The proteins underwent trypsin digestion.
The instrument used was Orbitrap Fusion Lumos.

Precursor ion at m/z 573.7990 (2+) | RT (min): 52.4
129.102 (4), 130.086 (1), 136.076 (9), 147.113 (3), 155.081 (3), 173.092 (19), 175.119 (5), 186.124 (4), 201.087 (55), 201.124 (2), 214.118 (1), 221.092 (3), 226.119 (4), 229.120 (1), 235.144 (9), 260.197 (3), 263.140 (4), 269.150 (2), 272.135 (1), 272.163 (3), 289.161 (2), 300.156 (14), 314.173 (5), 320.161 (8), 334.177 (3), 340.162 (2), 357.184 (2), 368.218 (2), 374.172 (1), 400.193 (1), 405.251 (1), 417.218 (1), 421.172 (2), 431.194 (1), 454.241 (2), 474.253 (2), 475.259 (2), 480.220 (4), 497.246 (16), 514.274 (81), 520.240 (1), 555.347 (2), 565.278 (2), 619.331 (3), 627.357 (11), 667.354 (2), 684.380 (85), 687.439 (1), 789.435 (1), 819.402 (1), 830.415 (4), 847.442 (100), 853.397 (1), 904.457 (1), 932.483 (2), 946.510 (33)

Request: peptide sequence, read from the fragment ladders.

The precursor's neutral mass is 1145.583 Da, given m/z 573.7990 and charge 2+.

We read the y series from the C-terminus, starting from water plus a proton (19.018):
y1 175.119: +156.101 = R
y2 289.161: +114.042 = N
y3 417.218: +128.057 = Q
y4 514.274: +97.056 = P
y5 627.357: +113.083 = L/I
y6 684.380: +57.023 = G
y7 847.442: +163.062 = Y
y8 946.510: +99.068 = V
Interval from the last y ion to the full peptide (MH+): 200.08 = a gap that may be A + E (this step gives no order)

Stepping through the b ions from the N-terminus, beginning from a proton (1.007):
b2 201.087: +200.080 = a gap that may be A + E (this step gives no order)
b3 300.156: +99.069 = V
b5 520.240: +220.084 = a gap that may be G + Y (this step gives no order)

Result: [200.080]VYGLPQNR, incomplete where a mass is shown. L is written for L/I.

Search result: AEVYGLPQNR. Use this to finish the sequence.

200.080: AE, 200.080 by calculation
Total: 1145.583 Da calculated, 1145.583 Da from the precursor.

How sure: very strong, 99%
Interpreted peaks: 175.12 [y1], 289.16 [y2], 417.22 [y3], 514.27 [y4], 627.36 [y5], 684.38 [y6], 847.44 [y7], 946.51 [y8], 201.09 [b2], 300.16 [b3], 520.24 [b5], 272.14 [y2-NH3], 400.19 [y3-NH3], 497.25 [y4-NH3], 667.35 [y6-NH3], 334.18 [y6-NH3++], 830.42 [y7-NH3], 173.09 [a2], 272.16 [a3], 201.12 [int EV-CO], 221.09 [int YG], 226.12 [int PQ], 229.12 [int EV], 235.14 [int VY-CO], 263.14 [int VY], 320.16 [int VYG], 340.16 [int PQN], 136.08 [immonium Y]